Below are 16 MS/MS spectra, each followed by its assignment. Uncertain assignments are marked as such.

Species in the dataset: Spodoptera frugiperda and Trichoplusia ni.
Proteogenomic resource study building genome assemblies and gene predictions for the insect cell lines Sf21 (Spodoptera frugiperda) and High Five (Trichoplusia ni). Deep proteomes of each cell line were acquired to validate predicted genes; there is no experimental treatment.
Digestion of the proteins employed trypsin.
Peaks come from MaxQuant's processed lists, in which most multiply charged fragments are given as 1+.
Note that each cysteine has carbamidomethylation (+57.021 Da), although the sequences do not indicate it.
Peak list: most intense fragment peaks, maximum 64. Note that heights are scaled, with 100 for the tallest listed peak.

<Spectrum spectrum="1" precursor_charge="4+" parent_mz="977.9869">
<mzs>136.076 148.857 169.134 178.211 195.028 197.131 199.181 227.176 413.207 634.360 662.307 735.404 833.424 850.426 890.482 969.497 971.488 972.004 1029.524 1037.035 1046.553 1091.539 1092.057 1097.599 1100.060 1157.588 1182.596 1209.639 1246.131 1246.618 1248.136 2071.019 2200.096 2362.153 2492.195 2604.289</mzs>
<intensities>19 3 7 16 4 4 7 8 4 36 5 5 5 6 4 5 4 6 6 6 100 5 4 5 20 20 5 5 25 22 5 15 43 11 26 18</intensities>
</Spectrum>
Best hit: LIVDEENRKPVEENLYEQYELMQPVDTPLYNK
Certainty: strong, 90%
Close rivals: none
Mass error: -0.1 ppm
Bond coverage: 13 of 31
Matched peaks: 634.360 y5; 735.404 y6; 850.426 y7; 1046.553 y9; 227.176 b2; 969.497 b8; 1097.599 b9; 833.424 b14++; 971.488 b16++; 2071.019 b17; 1100.060 b18++; 2362.153 b19; 2604.289 b21; 1029.524 y9-NH3; 1157.588 y10-NH3; 1091.539 b18-NH3++; 199.181 a2; 169.134 internal PV-CO; 197.131 internal PV; 413.207 internal PVDT; 136.076 Imm-Y

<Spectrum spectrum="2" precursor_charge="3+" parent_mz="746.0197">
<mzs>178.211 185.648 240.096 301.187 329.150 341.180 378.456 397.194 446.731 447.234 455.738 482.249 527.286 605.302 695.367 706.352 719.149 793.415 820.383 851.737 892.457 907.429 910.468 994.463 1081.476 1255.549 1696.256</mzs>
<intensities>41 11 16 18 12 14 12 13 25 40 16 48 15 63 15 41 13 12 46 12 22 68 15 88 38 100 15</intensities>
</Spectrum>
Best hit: VPTAASPANTASSSSSNTGSAGGTR
Certainty: strong, 90%
Close rivals: none
Mass error: +0.4 ppm
Bond coverage: 10 of 24
Matched peaks: 605.302 y7; 706.352 y8; 820.383 y9; 907.429 y10; 994.463 y11; 1081.476 y12; 1255.549 y14; 527.286 b6; 695.367 b8; 910.468 b10; 892.457 b10-H2O

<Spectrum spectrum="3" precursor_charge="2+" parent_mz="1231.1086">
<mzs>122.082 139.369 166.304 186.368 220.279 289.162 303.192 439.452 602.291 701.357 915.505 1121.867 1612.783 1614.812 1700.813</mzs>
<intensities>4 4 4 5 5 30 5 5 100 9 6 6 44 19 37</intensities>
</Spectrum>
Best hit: ALETAYLSPELDDQTLVPTDGGR
Certainty: weak, 60%
Close rivals: none
Matched peaks: 289.162 y3; 602.291 y6; 701.357 y7; 1612.783 y15

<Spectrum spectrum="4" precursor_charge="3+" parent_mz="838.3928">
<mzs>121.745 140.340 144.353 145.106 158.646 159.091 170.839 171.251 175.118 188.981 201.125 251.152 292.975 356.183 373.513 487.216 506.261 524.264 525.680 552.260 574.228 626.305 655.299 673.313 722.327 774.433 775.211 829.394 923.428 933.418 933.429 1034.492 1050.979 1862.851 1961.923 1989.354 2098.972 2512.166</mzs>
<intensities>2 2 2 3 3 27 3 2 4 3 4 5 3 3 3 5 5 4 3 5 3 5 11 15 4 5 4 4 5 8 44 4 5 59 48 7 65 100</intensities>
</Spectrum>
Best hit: DLWHVSRPSGSQETPNSETTER
Certainty: strong, 90%
Close rivals: none
Mass error: -0.5 ppm
Bond coverage: 8 of 21
Matched peaks: 175.118 y1; 506.261 y4; 722.327 y6; 933.429 y8; 1034.492 y9; 1862.851 y17; 1961.923 y18; 2098.972 y19; 552.260 b4; 923.428 y17-NH3++; 201.125 a2; 524.264 a4; 159.091 Imm-W

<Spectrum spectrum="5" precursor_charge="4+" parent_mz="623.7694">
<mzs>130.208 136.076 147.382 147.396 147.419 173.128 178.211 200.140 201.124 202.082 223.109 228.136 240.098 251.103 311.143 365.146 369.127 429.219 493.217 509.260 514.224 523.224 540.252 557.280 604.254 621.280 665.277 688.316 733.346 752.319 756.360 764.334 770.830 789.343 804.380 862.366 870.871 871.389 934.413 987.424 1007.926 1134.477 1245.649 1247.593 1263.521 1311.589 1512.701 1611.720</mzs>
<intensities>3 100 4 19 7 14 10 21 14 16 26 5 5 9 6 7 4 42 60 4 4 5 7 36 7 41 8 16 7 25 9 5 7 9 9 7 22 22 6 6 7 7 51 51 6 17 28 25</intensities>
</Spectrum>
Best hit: YSNIESTDHQHLDAEMQGNM[+15.9949]R
Certainty: strong, 90%
Close rivals: none
Mass error: -0.3 ppm
Bond coverage: 8 of 20
Matched peaks: 493.217 y4; 621.280 y5; 311.143 y5++; 752.319 y6; 1007.926 y17++; 251.103 b2; 365.146 b3; 770.830 b13++; 514.224 b13+++; 1611.720 b14; 870.871 b15++; 429.219 y4-CH4SO; 557.280 y5-CH4SO; 604.254 y5-NH3; 688.316 y6-CH4SO; 862.366 b15-NH3++; 223.109 a2; 200.140 internal NI-CO; 202.082 internal SN; 228.136 internal NI; 136.076 Imm-Y

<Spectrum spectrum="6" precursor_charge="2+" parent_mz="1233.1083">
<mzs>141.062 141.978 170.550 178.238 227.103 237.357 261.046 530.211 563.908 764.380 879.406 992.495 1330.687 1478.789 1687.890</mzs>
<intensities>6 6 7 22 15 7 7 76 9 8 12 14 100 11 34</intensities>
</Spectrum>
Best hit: TFPETSDPLFPQLIDNSSLSEK
Certainty: weak, 60%
Close rivals: none
Matched peaks: 764.380 y7; 879.406 y8; 992.495 y9; 1330.687 y12; 1687.890 y15; 227.103 internal PE; 530.211 internal PETSD

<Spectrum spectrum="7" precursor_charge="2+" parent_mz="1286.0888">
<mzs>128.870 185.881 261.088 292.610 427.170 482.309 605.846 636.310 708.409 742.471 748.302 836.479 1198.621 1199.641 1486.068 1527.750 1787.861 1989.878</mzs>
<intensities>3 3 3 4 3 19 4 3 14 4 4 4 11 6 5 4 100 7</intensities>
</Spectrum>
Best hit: TAMETSYPYDDVYAQQPEPPIR
Certainty: weak, 60%
Close rivals: none
Matched peaks: 482.309 y4; 708.409 y6; 1198.621 y10; 1527.750 y13; 1787.861 y15

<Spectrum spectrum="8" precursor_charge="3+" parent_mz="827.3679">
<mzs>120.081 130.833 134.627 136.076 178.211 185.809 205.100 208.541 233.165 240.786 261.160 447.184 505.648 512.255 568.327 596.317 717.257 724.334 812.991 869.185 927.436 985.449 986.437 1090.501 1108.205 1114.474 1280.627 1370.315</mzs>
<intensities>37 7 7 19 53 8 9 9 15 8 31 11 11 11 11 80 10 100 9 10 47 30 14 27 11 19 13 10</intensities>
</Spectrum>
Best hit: GRDVPAPSM[+15.9949]YFEEGGFPDYAMK
Certainty: strong, 90%
Close rivals: none
Mass error: -0.2 ppm
Bond coverage: 6 of 21
Matched peaks: 512.255 y4; 724.334 y6; 985.449 y9; 596.317 b6; 927.436 b9; 1090.501 b10; 205.100 internal GF; 120.081 Imm-F; 136.076 Imm-Y

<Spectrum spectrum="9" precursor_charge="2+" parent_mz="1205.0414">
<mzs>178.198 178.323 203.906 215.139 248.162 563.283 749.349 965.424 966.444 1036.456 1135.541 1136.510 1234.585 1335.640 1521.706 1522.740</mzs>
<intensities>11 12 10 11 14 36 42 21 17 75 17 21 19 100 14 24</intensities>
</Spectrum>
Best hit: LESEQDDAWTVVATDADWETK
Certainty: strong, 90%
Close rivals: none
Mass error: +1.1 ppm
Bond coverage: 9 of 20
Matched peaks: 248.162 y2; 563.283 y4; 749.349 y6; 965.424 y8; 1036.456 y9; 1135.541 y10; 1234.585 y11; 1335.640 y12; 1521.706 y13; 215.139 a2

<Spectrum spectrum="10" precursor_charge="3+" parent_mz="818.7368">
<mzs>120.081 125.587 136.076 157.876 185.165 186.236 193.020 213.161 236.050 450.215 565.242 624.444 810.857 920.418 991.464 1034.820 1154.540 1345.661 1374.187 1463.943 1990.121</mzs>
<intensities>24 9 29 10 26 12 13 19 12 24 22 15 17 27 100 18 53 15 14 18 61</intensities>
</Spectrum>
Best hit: VIITEVTPEGNFYAQNIDMGSR
Certainty: strong, 90%
Close rivals: none
Mass error: -0.4 ppm
Bond coverage: 6 of 21
Matched peaks: 450.215 y4; 565.242 y5; 920.418 y8; 991.464 y9; 1154.540 y10; 213.161 b2; 185.165 a2; 120.081 Imm-F; 136.076 Imm-Y

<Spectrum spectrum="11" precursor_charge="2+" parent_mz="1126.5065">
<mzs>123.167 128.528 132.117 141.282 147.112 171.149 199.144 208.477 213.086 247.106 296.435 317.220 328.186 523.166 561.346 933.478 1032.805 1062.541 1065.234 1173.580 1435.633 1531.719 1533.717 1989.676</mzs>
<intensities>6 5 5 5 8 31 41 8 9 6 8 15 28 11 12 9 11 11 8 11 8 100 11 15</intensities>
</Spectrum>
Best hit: VVEYDDPDEQEEGWLMGIK
Certainty: strong, 90%
Close rivals: none
Mass error: -0.3 ppm
Bond coverage: 8 of 18
Matched peaks: 147.112 y1; 317.220 y3; 561.346 y5; 933.478 y8; 1062.541 y9; 1531.719 y13; 199.144 b2; 328.186 b3; 1173.580 y10-NH3; 171.149 a2; 213.086 internal DP; 523.166 internal EYDD

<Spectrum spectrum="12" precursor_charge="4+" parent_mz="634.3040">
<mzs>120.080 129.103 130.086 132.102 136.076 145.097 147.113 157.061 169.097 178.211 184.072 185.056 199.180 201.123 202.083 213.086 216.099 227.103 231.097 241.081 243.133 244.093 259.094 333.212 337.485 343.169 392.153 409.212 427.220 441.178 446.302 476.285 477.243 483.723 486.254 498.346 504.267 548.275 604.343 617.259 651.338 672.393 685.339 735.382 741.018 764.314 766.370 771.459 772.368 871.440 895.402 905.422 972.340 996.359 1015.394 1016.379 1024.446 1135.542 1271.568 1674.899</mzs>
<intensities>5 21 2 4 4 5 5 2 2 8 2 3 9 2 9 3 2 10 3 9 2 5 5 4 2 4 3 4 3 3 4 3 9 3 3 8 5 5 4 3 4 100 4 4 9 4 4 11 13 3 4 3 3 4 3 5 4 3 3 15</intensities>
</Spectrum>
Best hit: SNIDYRPMELETDVVSHASGSAR
Certainty: strong, 90%
Close rivals: none
Mass error: +0.1 ppm
Bond coverage: 6 of 22
Matched peaks: 477.243 y5; 548.275 y6; 685.339 y7; 343.169 y7++; 772.368 y8; 871.440 y9; 202.083 b2; 427.220 y9-H2O++; 184.072 b2-H2O; 185.056 b2-NH3; 136.076 Imm-Y

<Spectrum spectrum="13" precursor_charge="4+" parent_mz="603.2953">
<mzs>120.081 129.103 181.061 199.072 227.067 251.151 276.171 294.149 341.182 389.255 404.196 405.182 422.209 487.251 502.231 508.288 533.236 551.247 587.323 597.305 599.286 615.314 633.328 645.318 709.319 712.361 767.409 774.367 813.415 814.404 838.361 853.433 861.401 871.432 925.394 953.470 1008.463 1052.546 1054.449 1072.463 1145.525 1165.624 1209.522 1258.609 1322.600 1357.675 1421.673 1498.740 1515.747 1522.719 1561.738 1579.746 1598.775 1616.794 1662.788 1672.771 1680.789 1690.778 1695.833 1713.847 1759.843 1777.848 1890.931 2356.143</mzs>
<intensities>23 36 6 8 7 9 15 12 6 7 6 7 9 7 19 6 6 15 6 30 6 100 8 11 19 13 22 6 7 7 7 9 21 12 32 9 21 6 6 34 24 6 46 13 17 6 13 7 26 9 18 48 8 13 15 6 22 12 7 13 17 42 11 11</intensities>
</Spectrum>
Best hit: EDFKLPTGTVLHFSEGTEQM[+15.9949]K
Certainty: very strong, 99%
Close rivals: none
Mass error: -0.1 ppm
Bond coverage: 15 of 20
Matched peaks: 294.149 y2; 422.209 y3; 551.247 y4; 709.319 y6; 838.361 y7; 925.394 y8; 1072.463 y9; 1209.522 y10; 1322.600 y11; 1421.673 y12; 1522.719 y13; 1579.746 y14; 1680.789 y15; 1777.848 y16; 1890.931 y17; 633.328 b5; 129.103 y1-H2O; 404.196 y3-H2O; 405.182 y3-NH3; 487.251 y4-CH4SO; 533.236 y4-H2O; 645.318 y6-CH4SO; 774.367 y7-CH4SO; 861.401 y8-CH4SO; 1008.463 y9-CH4SO; 1054.449 y9-H2O; 1145.525 y10-CH4SO; 1258.609 y11-CH4SO; 1357.675 y12-CH4SO; 1515.747 y14-CH4SO; 1561.738 y14-H2O; 1616.794 y15-CH4SO; 1662.788 y15-H2O; 1713.847 y16-CH4SO; 1759.843 y16-H2O; 227.067 b2-H2O; 502.231 b4-H2O; 615.314 b5-H2O; 712.361 b6-H2O; 813.415 b7-H2O; 814.404 b7-NH3; 251.151 internal LH; 276.171 internal FK; 389.255 internal FKL; 120.081 Imm-F

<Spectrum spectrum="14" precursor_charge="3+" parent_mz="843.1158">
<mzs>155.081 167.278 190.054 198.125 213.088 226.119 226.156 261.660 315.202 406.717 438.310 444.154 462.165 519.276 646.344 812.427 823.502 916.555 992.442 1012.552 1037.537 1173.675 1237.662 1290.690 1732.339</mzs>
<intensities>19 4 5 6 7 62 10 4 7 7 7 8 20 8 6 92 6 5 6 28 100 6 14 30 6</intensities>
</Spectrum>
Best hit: [+42.0106]-M[+15.9949]NSALKPVLPQPGVPQPGGQASPAK
Certainty: strong, 90%
Close rivals: none
Mass error: -0.3 ppm
Bond coverage: 7 of 24
Matched peaks: 315.202 y3; 812.427 y9; 406.717 y9++; 1037.537 y11; 519.276 y11++; 1290.690 y14; 190.054 b1; 462.165 b4; 1012.552 b9; 1237.662 b11; 444.154 b4-H2O; 155.081 internal PG; 198.125 internal PQ-CO; 226.119 internal PQ; 226.156 internal KP; 438.310 internal LKPV

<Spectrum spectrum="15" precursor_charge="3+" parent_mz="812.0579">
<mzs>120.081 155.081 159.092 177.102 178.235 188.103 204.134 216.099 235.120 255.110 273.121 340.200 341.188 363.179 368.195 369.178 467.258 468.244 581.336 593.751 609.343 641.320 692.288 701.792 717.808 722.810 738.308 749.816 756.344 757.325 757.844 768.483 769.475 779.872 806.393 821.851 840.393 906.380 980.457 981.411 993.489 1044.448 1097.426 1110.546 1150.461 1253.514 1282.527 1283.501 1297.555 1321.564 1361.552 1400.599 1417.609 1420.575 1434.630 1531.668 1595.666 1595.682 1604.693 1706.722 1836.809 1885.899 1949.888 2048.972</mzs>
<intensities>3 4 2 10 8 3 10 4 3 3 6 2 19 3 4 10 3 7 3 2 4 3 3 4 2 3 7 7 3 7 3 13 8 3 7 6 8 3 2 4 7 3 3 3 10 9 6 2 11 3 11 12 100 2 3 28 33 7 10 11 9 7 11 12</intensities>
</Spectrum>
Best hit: QSGIVLLQPHGMEGM[+15.9949]GPEHSSAR
Certainty: strong, 85%
Close rivals: none
Mass error: -0.4 ppm
Bond coverage: 10 of 22
Matched peaks: 840.393 y8; 1044.448 y10; 1361.552 y13; 749.816 y14++; 1595.666 y15; 1836.809 y17; 1949.888 y18; 2048.972 y19; 216.099 b2; 273.121 b3; 980.457 y10-CH4SO; 1297.555 y13-CH4SO; 717.808 y14-CH4SO++; 1531.668 y15-CH4SO; 1706.722 y16-NH3; 1885.899 y18-CH4SO; 255.110 b3-H2O; 368.195 b4-H2O; 369.178 b4-NH3; 467.258 b5-H2O; 468.244 b5-NH3; 581.336 b6-NH3; 188.103 a2; 806.393 precursor-NH3+++; 363.179 internal QPH

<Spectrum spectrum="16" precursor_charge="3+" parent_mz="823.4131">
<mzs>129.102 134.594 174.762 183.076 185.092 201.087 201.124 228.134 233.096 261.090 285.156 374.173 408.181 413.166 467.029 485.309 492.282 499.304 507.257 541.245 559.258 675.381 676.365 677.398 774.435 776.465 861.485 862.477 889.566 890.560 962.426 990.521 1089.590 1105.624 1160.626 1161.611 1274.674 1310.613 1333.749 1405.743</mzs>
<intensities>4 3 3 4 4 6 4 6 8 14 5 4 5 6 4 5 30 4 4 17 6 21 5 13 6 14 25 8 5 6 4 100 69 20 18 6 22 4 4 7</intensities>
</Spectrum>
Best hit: EAETM[+15.9949]TVTEQNLSELVGKPTFK
Certainty: strong, 90%
Close rivals: none
Mass error: +0.9 ppm
Bond coverage: 5 of 21
Matched peaks: 492.282 y4; 677.398 y6; 776.465 y7; 1105.624 y10; 201.087 b2; 129.102 y1-H2O; 183.076 b2-H2O; 413.166 b4-H2O